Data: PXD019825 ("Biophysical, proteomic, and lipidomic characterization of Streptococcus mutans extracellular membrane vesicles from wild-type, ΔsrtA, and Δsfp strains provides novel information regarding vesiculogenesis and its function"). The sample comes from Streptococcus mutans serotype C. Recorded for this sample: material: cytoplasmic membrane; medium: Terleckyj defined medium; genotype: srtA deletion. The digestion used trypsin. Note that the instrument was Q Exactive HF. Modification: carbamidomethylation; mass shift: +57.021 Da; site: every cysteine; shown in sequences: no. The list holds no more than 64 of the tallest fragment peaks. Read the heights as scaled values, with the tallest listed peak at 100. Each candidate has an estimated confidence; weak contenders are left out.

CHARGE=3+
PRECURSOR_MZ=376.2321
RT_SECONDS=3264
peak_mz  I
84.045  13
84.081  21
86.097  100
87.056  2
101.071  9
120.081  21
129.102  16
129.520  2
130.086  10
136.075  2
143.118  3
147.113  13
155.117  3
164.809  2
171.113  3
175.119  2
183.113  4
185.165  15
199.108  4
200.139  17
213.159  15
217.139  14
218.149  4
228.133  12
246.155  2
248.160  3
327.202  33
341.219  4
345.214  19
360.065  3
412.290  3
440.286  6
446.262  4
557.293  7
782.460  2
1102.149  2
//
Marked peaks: 84.045: immonium Q-NH3 | 84.081: immonium K-NH3 | 86.097: immonium L/I | 87.056: immonium N | 101.071: immonium Q | 129.102: y1-H2O | 130.086: y1-NH3 | 147.113: y1 | 171.113: int. TP-CO | 185.165: a2 | 199.108: int. TP | 200.139: int. IN-CO | 213.159: b2 | 228.133: int. IN | 248.160: y2 | 327.202: b3 | 341.219: int. INL | 345.214: y3 | 412.290: a4 | 440.286: b4 | 446.262: y4 | 557.293: y5-NH3
Rank 1: VINLLQTPTK
Reliability: 99%
Mods: none
Molecular formula: C51H91N13O15
Calculated mass: 1125.6758 Da
Precursor error: -1.1 ppm
Explained intensity: 83%
Backbone bonds with an ion: 7 of 9